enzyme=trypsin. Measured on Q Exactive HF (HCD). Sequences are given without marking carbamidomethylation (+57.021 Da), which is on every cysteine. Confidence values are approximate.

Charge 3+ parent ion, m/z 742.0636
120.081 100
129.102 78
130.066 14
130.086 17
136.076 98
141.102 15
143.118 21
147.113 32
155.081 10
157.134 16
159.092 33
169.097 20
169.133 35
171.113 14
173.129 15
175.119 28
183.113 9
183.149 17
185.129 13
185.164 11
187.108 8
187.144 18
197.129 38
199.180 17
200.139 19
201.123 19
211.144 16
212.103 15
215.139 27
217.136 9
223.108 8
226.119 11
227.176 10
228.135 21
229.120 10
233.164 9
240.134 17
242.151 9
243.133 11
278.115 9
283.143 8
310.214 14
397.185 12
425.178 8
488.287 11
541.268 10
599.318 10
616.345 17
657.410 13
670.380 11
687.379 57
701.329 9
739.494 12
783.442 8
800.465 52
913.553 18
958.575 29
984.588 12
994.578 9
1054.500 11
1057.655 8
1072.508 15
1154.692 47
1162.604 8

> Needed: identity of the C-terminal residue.
It is lysine (K).

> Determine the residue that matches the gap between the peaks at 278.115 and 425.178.
The gap equals 147.063 and corresponds to phenylalanine (F), which has a residue mass of 147.068.

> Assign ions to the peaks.
mz,ion
147.113,y1 +K
488.287,y4 +NNI
616.345,y5 +Q
687.379,y6 +A
800.465,y7 +L
913.553,y8 +I
984.588,y9 +A
278.115,b3 +YGG
425.178,b4 +F
701.329,b6 +YL
1072.508,b11
129.102,y1-H2O
130.086,y1-NH3
599.318,y5-NH3
783.442,y7-NH3
1054.500,b11-H2O
397.185,a4
212.103,internal-GGP
226.119,internal-GPA
228.135,internal-IGG
240.134,internal-PAA
283.143,internal-GGPA
120.081,F immonium
136.076,Y immonium

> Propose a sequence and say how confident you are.
1. YGGFYLGSIGGPAAILAQNNIK - almost certain, 99%

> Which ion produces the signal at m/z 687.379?
The peak at m/z 687.379 comes from y6, that is, the last 6 residues (AQNNIK), charge 1+.

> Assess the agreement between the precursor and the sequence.
A theoretical m/z of 742.0635 puts the error at +0.1 ppm.

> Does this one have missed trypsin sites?
No missed cleavages.